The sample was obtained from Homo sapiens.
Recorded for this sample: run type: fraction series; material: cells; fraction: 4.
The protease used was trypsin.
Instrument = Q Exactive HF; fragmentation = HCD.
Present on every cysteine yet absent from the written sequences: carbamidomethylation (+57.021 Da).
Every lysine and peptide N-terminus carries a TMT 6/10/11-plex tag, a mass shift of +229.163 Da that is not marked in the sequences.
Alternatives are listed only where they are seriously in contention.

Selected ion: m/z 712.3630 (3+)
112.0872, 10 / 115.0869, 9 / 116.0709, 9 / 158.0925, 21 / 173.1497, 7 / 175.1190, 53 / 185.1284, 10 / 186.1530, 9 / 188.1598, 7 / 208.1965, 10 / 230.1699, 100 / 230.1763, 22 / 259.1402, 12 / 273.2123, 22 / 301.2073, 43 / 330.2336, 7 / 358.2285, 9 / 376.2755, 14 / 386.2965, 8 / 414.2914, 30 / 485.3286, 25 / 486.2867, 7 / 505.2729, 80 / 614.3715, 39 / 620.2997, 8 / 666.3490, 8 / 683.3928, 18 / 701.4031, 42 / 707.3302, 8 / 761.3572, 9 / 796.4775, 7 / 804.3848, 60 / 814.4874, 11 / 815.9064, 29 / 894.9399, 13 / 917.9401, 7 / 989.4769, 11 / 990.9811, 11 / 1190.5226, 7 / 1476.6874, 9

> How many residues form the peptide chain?
It has 18 residues.

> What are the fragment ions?
| m/z | ion |
|---|---|
| 112.0872 | imm. R-NH3 |
| 158.0925 | y(1)-NH3 |
| 175.1190 | y(1) |
| 185.1284 | internal-IA |
| 230.1699 | tag ion |
| 259.1402 | y(2)-NH3 |
| 273.2123 | a(1) |
| 301.2073 | b(1) |
| 386.2965 | a(2) |
| 414.2914 | b(2) |
| 485.3286 | b(3) |
| 505.2729 | y(5) |
| 614.3715 | b(4) |
| 620.2997 | y(6) |
| 666.3490 | b(10)(2+) |
| 683.3928 | b(5)-H2O |
| 701.4031 | b(5) |
| 707.3302 | y(7) |
| 761.3572 | y(14)(2+) |
| 796.4775 | b(6)-H2O |
| 804.3848 | y(8) |
| 814.4874 | b(6) |
| 815.9064 | b(13)(2+) |
| 894.9399 | b(15)(2+) |
| 917.9401 | y(17)(2+) |
| 1190.5226 | y(11)-NH3 |

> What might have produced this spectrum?
#1 AIAESLNSCRPSDASATR, probability 0.99

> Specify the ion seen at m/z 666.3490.
m/z 666.3490 represents b(10)(2+), namely the first 10 residues (AIAESLNSCR), charge 2+.

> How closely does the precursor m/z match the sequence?
Against the calculated m/z of 712.3619, the error is +1.5 ppm.

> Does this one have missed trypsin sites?
It has none.